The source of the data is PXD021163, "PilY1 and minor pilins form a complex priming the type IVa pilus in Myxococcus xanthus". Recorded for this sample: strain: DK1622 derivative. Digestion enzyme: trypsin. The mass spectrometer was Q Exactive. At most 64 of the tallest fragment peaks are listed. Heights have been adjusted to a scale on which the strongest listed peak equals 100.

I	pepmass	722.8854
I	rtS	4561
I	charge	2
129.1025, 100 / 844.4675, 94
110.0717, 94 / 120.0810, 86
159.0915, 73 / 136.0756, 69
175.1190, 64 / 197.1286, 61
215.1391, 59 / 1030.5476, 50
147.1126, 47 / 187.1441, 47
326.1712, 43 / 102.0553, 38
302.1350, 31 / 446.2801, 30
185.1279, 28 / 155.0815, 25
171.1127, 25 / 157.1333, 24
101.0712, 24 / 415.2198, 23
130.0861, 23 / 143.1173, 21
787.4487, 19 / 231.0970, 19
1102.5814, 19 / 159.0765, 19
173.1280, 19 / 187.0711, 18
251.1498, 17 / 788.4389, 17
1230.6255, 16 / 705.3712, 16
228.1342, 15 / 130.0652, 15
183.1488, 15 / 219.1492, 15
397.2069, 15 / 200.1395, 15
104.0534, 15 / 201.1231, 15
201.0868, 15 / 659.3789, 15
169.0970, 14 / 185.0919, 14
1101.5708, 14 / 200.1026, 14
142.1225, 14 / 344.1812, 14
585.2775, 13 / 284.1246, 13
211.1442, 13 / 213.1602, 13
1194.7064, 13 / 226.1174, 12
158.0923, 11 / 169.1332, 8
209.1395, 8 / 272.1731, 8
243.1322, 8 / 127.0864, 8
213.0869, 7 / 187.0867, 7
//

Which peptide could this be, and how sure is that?
LTEAWGGANVWLK
ID confidence: confident, 99%
Other possibilities: n/a

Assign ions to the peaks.
y1-H2O (129.1025) | y8 (844.4675) | Imm-W (159.0915) | b2-H2O (197.1286) | b2 (215.1391) | y9 (1030.5476) | y1 (147.1126) | a2 (187.1441) | b3-H2O (326.1712) | Imm-E (102.0553) | internal TEA (302.1350) | y3 (446.2801) | b4 (415.2198) | y1-NH3 (130.0861) | y7 (787.4487) | y11 (1230.6255) | b4-H2O (397.2069) | b3 (344.1812) | internal TEA-H2O (284.1246)

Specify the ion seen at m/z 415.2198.
The ion at m/z 415.2198 is b4, corresponding to the first 4 residues (LTEA), charge 1+.

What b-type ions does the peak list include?
b2, b3 and b4.

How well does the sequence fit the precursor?
With a calculated m/z of 722.8828, the error comes to +3.6 ppm.

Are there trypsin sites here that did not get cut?
Missed cleavages: none.